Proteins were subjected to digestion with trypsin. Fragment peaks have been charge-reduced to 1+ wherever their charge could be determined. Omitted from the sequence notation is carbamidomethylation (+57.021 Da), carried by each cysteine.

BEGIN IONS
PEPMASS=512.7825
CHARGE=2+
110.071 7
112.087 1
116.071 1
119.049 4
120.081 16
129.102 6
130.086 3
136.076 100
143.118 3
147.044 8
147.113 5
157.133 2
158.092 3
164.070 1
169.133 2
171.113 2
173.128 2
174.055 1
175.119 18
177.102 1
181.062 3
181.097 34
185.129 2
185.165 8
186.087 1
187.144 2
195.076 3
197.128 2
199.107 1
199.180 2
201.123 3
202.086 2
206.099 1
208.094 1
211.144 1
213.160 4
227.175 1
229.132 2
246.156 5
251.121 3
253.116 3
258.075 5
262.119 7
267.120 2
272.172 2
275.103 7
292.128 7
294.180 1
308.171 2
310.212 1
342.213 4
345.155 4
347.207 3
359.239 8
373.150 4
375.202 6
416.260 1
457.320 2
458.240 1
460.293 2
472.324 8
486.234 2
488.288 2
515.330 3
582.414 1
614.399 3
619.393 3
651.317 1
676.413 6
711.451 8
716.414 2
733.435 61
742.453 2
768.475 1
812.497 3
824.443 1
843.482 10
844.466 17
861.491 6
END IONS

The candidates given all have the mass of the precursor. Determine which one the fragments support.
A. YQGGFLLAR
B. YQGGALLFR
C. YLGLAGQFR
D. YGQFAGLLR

A - YQGGFLLAR. A count of matched b and y ions gives 9 for A, 6 for B, 2 for C and 3 for D.

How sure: firm
Ions assigned: 175.119 [y1+], 246.156 [y2+], 359.239 [y3+], 472.324 [y4+], 619.393 [y5+], 676.413 [y6+], 733.435 [y7+], 861.491 [y8+], 292.128 [b2+], 158.092 [y1-NH3+], 229.132 [y2-NH3+], 342.213 [y3-NH3+], 716.414 [y7-NH3+], 844.466 [y8-NH3+], 275.103 [b2-NH3+], 157.133 [internal-LA-CO], 185.129 [internal-LA], 186.087 [internal-QG], 199.180 [internal-LL-CO], 227.175 [internal-LL], 262.119 [internal-GGF], 375.202 [internal-GGFL], 112.087 [imm. R-NH3], 120.081 [imm. F], 136.076 [imm. Y]